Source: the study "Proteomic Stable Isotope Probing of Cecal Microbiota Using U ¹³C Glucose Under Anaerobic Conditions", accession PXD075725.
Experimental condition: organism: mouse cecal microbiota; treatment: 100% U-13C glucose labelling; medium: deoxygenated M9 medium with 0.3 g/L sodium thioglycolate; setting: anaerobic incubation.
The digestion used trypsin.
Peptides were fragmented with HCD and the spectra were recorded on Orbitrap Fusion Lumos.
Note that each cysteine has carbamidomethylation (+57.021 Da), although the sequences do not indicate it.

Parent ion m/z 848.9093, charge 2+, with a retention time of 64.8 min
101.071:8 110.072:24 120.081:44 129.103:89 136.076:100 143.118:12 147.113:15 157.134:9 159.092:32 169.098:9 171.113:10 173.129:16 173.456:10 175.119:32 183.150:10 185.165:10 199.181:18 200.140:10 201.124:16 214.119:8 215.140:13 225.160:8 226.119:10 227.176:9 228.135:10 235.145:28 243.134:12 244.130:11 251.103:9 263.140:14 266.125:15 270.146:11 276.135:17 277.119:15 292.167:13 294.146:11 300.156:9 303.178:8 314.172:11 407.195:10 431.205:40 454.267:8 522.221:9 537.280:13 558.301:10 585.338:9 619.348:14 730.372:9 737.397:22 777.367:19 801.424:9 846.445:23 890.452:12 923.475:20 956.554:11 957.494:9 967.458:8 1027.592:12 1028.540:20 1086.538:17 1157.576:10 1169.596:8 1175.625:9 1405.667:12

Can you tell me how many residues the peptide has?
Length: 14 residues.

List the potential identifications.
YKDDFAGGIWIHQF, 99%

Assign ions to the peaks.
| m/z | ion |
|---|---|
| 101.071 | imm. Q |
| 110.072 | imm. H |
| 120.081 | imm. F |
| 136.076 | imm. Y |
| 159.092 | imm. W |
| 228.135 | internal GGI |
| 276.135 | y2-18 |
| 277.119 | y2-17 |
| 292.167 | b2 |
| 294.146 | y2 |
| 407.195 | b3 |
| 431.205 | y3 |
| 522.221 | b4 |
| 730.372 | y5 |
| 957.494 | y8 |
| 967.458 | b9 |
| 1028.540 | y9 |
| 1405.667 | y12 |

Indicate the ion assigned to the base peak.
The ion at m/z 136.076 is imm. Y, corresponding to the immonium ion of tyrosine.